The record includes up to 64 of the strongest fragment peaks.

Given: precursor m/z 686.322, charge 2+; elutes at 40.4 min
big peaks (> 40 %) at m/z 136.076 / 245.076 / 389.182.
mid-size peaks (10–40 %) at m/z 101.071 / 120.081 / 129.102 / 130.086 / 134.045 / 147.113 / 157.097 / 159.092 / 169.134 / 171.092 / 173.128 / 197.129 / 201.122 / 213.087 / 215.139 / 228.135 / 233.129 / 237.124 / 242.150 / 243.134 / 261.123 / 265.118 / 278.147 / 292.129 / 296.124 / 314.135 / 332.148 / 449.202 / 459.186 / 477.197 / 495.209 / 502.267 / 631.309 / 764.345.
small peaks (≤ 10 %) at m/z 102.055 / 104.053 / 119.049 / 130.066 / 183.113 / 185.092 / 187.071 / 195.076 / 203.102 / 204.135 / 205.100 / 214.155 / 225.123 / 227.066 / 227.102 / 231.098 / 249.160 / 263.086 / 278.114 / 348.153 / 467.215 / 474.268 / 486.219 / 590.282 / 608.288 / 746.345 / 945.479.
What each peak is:
- y1 +D, 134.045
- y2 +E, 263.086
- y6, 764.345
- b2 +ET, 231.098
- b3 +T, 332.148
- b4 +Y, 495.209
- b5 +I, 608.288
- y2-18, 245.076
- y4-18, 486.219
- y6-18, 746.345
- b2-18, 213.087
- b3-18, 314.135
- b4-18, 477.197
- b5-18, 590.282
- a1, 102.055
- a2, 203.102
- a4, 467.215
- int PYQ, 389.182
- int IPYQ, 502.267
- int PYQLE, 631.309
- immonium Q, 101.071
- immonium Y, 136.076
Candidate sequences:
1. ETTYIPYQLED 99%
Organism: Salmo salar | Order taken from the database: E1-T2, P6-L9

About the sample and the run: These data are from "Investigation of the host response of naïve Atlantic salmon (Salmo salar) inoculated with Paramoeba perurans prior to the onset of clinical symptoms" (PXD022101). Biological source: Salmo salar. Recorded for this sample: material: blood serum. Digestion of the proteins employed trypsin. Measured on Q Exactive (HCD).